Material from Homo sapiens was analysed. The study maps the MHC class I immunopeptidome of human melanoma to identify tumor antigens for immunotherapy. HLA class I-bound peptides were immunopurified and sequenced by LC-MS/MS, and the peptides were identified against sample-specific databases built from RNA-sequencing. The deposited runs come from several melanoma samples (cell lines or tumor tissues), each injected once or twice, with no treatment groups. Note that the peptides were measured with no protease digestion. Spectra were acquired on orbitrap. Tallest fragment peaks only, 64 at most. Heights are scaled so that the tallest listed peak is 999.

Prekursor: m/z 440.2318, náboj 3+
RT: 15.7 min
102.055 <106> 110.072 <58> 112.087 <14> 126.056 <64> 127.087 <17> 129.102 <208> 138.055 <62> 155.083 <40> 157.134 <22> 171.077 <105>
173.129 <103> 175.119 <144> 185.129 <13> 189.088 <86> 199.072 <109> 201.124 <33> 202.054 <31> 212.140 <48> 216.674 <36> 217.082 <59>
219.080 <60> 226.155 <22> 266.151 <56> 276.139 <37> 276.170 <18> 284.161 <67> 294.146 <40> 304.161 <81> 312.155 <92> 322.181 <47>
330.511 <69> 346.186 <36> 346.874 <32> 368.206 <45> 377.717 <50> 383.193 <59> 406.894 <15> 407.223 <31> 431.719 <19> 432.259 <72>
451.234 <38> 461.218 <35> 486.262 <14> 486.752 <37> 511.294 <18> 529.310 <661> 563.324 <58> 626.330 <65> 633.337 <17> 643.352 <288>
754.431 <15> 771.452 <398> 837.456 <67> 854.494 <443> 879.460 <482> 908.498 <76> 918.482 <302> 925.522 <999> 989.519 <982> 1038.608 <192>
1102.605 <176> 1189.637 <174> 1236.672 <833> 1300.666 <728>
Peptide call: ESIAM(ox)KNPKER (99%)
Mods: oxidation on M5
Formula: C54H95N17O19S
Precursor mass error: +1.9 ppm
Share of listed intensity explained: 61%
Bond coverage: 10 of 10
Protein match: Structural maintenance of chromosomes protein 1A (SMC1A, Q14683)
Protein positions: 141-151
Protein's organism: Homo sapiens
Observed mass: 1317.674 Da
Order not fixed by the main ion series: none
Assignments: 925.522 y8-64 | 989.519 y8 | 529.310 y4 | 771.452 y6 | 918.482 y7 | 643.352 y5 | 1038.608 y9-64 | 1102.605 y9 | 1189.637 y10 | 175.119 y1 | 199.072 b2-18 | 102.055 a1 | 173.129 int(SI-28) | 312.155 b3-18 | 189.088 a2 | 304.161 y2 | 432.259 y3 | 330.511 y8(3+) | 626.330 y5-17 | 219.080 int(AM(ox)) | 383.193 b4-18 | 217.082 b2 | 377.717 y6-17(2+) | 322.181 y5(2+) | 368.206 y9(3+) | 451.234 y7-17(2+) | 486.752 y8-17(2+) | 276.139 int(M(ox)K) | 461.218 int(AM(ox)KN) | 201.124 int(SI) | 226.155 int(PK) | 157.134 int(IA-28) | 511.294 y4-18 | 112.087 imm(R-17) | 486.262 y8-18(2+) | 185.129 int(IA)